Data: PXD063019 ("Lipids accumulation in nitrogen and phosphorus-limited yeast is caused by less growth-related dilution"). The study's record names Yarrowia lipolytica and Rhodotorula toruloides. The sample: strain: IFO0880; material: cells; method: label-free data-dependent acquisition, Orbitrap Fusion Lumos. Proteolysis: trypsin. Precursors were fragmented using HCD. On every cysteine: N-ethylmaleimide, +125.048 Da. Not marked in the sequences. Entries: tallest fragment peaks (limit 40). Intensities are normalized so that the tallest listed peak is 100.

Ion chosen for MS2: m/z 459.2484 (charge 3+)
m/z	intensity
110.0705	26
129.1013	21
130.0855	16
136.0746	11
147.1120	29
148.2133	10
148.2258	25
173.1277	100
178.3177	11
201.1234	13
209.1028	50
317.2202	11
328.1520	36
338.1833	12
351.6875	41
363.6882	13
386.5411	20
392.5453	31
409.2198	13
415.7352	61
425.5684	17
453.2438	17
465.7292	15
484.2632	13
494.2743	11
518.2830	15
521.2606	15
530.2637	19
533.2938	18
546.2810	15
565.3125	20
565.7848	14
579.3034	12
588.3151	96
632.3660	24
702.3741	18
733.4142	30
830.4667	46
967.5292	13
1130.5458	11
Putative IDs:
  TVHAHPTVSEAVK (very high, 99%)
Modifications: none
Theoretical neutral mass: 1374.7256 Da
Share of listed intensity explained: 78%
Bonds covered: 11 of 12
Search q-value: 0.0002
Measured neutral mass: 1374.723 Da
Residues whose order the peaks leave open: S9-E10
Labelled peaks:
110.0705	26	Imm-H
129.1013	21	y1-18
130.0855	16	y1-17
136.0746	11	?
147.1120	29	y1
148.2133	10	?
148.2258	25	?
173.1277	100	a2
178.3177	11	?
201.1234	13	b2
209.1028	50	internal HA
317.2202	11	y3
328.1520	36	?
338.1833	12	b3
351.6875	41	?
363.6882	13	b7-18^2+
386.5411	20	?
392.5453	31	y11^3+
409.2198	13	b4
415.7352	61	y8^2+
425.5684	17	y12^3+
453.2438	17	prec-18^3+
465.7292	15	?
484.2632	13	y9^2+
494.2743	11	?
518.2830	15	a5
521.2606	15	b10-18^2+
530.2637	19	b10^2+
533.2938	18	y5
546.2810	15	b5
565.3125	20	?
565.7848	14	b11^2+
579.3034	12	y11-18^2+
588.3151	96	y11^2+
632.3660	24	y6
702.3741	18	?
733.4142	30	y7
830.4667	46	y8
967.5292	13	y9
1130.5458	11	b11